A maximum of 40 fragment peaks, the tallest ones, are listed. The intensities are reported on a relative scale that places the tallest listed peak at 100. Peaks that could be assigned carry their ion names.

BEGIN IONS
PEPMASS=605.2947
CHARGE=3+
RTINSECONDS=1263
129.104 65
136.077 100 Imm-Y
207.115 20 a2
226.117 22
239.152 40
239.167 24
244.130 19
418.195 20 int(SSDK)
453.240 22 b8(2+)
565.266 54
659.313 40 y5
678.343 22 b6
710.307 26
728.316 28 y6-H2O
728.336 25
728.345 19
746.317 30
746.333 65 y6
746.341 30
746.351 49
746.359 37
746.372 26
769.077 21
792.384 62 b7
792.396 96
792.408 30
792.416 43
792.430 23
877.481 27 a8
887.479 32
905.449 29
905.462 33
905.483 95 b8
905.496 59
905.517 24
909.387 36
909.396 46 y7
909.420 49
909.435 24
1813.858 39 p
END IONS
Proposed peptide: FSSKLDNIYSSDKFY
Confidence: strong
PTMs: none
Elemental formula: C84H120N18O27
Mass error: +2.9 ppm
Matched intensity: 38%
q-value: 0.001
Protein: Apolipoprotein B-100 (APOB, P04114)
Location: 1766-1780

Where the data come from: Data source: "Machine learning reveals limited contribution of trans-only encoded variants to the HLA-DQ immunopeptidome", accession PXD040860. Sample source (organism): Homo sapiens. Protease digestion: not performed. MS instrument: TripleTOF 5600.